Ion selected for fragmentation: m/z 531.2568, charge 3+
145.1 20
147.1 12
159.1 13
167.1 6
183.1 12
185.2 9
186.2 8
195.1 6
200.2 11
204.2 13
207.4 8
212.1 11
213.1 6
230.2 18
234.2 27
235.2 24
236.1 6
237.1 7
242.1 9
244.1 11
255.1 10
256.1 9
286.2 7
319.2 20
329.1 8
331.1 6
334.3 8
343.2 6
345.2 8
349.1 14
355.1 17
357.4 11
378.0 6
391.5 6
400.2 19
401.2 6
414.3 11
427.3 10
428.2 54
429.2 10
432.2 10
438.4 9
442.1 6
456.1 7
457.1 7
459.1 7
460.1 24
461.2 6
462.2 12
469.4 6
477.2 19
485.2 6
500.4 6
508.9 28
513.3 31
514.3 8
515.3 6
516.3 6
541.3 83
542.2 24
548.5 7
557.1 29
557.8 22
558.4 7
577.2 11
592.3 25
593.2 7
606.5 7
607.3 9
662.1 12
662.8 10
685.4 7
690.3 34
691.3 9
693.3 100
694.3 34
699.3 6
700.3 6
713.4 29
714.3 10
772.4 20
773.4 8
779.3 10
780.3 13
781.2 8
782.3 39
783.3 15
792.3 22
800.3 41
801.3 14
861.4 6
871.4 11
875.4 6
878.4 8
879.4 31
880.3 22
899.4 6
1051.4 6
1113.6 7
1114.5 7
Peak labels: 693.3 y(6)+, 541.3 b(5)+, 428.2 b(4)+, 800.3 b(7)+, 782.3 b(7)-H2O+, 694.3 y(6)+ 13C, 879.4 y(8)+, 513.3 a(5)+, 713.4 b(6)+, 234.2 y(2)+, 592.3 y(5)+, 460.1 y(4)-NH3+, 542.2 b(5)+ 13C, 792.3 y(7)+, 880.3 y(8)+ 13C, 400.2 a(4)+, 477.2 y(4)+, 783.3 b(7)-H2O+ 13C, 349.1 y(3)+, 801.3 b(7)+ 13C, 147.1 y(1)+, 244.1 a(2)+, 357.4 b(6)++, 255.1 b(2)-NH3+, 429.2 b(4)+ 13C, 714.3 b(6)+ 13C, 329.1 b(3)+, 459.1 y(4)-H2O+, 685.4 a(6)+, 593.2 y(5)+ 13C, 558.4 b(10)++, 899.4 b(8)+, 861.4 y(8)-H2O+, 331.1 y(3)-H2O+, 461.2 y(4)-NH3+ 13C, 1051.4 y(9)+
Proposed peptide: RDGVLD(cam)SVTDQDSK
Estimated probability: 90%
Elemental formula: C63H106N20O28; Monoisotopic mass: 1590.7485 Da; Explained intensity: 54%; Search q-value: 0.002; Precursor neutral mass: 1590.749 Da; Stretches of unproven order: R1-G3

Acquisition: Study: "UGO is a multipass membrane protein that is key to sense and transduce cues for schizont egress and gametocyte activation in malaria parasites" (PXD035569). The sample was prepared from Plasmodium berghei ANKA. Proteins were digested with trypsin. Recorded on Orbitrap Fusion Lumos. MS2 resolution: low (0.5 m/z tolerance).